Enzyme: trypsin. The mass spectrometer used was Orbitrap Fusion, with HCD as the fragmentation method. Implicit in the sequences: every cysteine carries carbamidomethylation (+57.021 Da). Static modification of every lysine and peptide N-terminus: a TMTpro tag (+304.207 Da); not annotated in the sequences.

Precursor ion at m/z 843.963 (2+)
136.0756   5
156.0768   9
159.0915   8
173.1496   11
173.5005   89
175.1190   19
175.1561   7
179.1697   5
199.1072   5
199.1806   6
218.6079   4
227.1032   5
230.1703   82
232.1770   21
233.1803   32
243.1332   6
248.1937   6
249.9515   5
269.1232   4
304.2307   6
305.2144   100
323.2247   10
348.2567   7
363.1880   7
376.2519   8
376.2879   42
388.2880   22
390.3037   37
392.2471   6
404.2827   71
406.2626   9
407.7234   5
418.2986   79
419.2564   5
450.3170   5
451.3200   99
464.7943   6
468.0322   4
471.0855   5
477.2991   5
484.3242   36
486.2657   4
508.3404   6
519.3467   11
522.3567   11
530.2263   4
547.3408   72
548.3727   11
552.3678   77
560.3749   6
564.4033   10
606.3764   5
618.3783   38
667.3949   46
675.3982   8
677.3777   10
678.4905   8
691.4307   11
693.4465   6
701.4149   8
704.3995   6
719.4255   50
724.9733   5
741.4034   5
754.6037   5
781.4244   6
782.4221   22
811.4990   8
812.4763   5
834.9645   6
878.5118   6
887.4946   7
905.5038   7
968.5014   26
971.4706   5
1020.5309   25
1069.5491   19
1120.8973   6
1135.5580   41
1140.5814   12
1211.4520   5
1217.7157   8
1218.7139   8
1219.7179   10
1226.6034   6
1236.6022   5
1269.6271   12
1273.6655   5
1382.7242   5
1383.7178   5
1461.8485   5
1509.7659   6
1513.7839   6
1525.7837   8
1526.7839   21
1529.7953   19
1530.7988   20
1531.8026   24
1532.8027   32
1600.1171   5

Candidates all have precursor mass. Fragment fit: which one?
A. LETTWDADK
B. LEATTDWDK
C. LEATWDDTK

The answer is LEATWDDTK, option C.

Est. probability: 99%
Annotation: immonium W at 159.0915 | whole tag at 305.2144 | a1 at 390.3037 | b1 at 418.2986 | y1 at 451.3200 | a2 at 519.3467 | b2 at 547.3408 | y2 at 552.3678 | b3 at 618.3783 | y3 at 667.3949 | a4 at 691.4307 | b4-H2O at 701.4149 | b4 at 719.4255 | y4 at 782.4221 | prec-H2O(2+) at 834.9645 | b5-H2O at 887.4946 | b5 at 905.5038 | y5 at 968.5014 | b6 at 1020.5309 | y6 at 1069.5491 | b7 at 1135.5580 | y7 at 1140.5814 | b8 at 1236.6022 | y8 at 1269.6271